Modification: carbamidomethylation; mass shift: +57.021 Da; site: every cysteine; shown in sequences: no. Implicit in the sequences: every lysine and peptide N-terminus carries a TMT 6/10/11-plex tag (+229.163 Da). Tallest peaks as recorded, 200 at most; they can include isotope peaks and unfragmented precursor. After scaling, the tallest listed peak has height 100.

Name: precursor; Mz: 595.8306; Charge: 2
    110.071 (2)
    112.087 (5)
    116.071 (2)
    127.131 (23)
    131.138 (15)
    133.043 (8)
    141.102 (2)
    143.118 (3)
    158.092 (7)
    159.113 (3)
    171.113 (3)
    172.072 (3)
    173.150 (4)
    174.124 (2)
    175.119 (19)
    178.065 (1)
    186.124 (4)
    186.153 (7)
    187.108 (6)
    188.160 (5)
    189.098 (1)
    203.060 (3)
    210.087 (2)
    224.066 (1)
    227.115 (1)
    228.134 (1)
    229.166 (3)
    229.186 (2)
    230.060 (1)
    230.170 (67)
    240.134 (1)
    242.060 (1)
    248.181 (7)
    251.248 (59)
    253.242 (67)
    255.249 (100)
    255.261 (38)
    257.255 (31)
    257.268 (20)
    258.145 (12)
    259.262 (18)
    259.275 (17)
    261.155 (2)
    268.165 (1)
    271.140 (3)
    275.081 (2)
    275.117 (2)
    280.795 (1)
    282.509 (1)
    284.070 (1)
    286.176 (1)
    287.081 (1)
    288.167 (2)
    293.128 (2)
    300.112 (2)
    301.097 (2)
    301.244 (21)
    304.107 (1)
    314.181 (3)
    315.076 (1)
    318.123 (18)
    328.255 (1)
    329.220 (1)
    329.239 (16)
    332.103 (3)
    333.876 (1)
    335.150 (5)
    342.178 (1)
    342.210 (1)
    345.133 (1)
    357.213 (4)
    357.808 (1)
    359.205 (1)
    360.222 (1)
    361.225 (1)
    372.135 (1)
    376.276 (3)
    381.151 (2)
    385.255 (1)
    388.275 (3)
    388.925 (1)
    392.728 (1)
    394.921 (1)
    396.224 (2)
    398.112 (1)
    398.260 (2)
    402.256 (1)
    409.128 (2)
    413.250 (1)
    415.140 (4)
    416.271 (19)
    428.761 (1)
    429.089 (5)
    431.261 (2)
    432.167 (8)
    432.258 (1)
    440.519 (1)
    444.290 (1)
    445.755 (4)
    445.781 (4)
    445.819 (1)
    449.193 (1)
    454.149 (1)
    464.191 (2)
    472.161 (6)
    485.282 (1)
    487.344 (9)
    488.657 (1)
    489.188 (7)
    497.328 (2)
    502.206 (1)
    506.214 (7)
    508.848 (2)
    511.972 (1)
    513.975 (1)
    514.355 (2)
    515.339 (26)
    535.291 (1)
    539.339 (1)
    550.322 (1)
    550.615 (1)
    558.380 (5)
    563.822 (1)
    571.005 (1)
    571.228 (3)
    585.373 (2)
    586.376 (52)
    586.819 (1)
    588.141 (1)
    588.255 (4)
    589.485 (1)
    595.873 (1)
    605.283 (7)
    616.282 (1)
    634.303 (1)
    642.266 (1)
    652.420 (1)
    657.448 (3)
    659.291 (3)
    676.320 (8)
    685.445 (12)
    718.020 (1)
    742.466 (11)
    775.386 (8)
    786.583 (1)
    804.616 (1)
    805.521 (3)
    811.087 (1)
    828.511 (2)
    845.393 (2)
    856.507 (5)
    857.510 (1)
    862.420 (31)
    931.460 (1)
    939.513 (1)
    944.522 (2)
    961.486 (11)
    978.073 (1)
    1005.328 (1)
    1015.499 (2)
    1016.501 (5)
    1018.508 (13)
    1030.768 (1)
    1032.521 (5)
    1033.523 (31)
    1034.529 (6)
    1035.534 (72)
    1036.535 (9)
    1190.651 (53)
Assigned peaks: imm(R-NH3) 112.09, reporter ion 127.13, reporter ion 131.14, imm(C(cam)) 133.04, y1-NH3 158.09, y1 175.12, internal AVG 228.13, cleaved tag 230.17, internal SVA-H2O 240.13, internal SVA 258.15, internal VGN 271.14, a1 301.24, y2-NH3 318.12, b1 329.24, internal GNC 332.10, y2 335.15, internal AVGN 342.18, internal SVAV 357.21, a2 388.28, b2-H2O 398.26, b2 416.27, y3-NH3 432.17, y3 449.19, a3 487.34, y4-NH3 489.19, b3-H2O 497.33, y4 506.21, b3 515.34, a4 558.38, b4 586.38, precursor-H2O 2+ 586.82, y5-NH3 588.26, y5 605.28, a5 657.45, y6-NH3 659.29, y6 676.32, b5 685.45, b6 742.47, y7 775.39, a7 828.51, y8-NH3 845.39, b7 856.51, b7 iso1 857.51, y8 862.42, precursor 1190.65
Best hit: VSVAVGNCR
ID confidence: high, 99%
Other contenders: none close
Chemical formula: C46[13C]4H88N15[15N]O15S; Precursor mass error: +2.2 ppm; Matched intensity: 43%; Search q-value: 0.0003; Neutral mass: 1189.647 Da

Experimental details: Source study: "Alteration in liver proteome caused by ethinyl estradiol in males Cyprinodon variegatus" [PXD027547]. The sample under study is from Cyprinodon variegatus. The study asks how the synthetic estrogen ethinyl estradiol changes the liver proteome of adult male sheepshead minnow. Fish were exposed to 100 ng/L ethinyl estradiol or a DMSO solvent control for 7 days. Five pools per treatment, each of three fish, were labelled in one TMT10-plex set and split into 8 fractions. Conditions of this sample: run type: fraction series; material: liver; sex: male; TMT mix: 5 ethinyl estradiol 100 ng/L pools and 5 solvent control (DMSO) pools; time: 7 days exposure. Enzyme used for proteolysis: trypsin. The instrument in this experiment was LTQ Orbitrap Elite.